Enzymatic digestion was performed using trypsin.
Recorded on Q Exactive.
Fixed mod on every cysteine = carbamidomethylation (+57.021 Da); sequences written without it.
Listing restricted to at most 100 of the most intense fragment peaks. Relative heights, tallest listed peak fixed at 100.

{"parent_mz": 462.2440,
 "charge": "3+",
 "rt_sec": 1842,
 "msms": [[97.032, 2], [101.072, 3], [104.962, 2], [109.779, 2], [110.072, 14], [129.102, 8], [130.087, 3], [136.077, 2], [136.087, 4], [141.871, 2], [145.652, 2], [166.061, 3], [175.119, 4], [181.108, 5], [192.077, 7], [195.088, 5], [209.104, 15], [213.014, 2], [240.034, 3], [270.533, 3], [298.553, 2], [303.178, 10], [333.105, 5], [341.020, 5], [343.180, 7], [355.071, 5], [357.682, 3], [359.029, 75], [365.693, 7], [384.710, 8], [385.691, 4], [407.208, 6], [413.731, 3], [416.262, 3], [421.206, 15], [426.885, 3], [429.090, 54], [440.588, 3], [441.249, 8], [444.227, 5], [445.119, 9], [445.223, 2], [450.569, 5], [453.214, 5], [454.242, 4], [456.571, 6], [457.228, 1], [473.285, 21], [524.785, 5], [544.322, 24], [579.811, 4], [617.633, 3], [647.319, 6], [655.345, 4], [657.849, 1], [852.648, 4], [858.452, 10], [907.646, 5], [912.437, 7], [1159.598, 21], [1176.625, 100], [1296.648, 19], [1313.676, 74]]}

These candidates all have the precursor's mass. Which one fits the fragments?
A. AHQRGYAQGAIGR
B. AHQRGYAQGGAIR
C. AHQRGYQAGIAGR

Answer C: AHQRGYQAGIAGR.

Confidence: high
Annotated peaks:
175.119	y1
303.178	y3
416.262	y4
473.285	y5
544.322	y6
524.785	y10^2
1176.625	y11
1313.676	y12
209.104	b2
421.206	b7^2
912.437	b8
655.345	y7-17
1159.598	y11-17
1296.648	y12-17
181.108	a2
456.571	p-17^3
101.072	Imm-Q
110.072	Imm-H
136.077	Imm-Y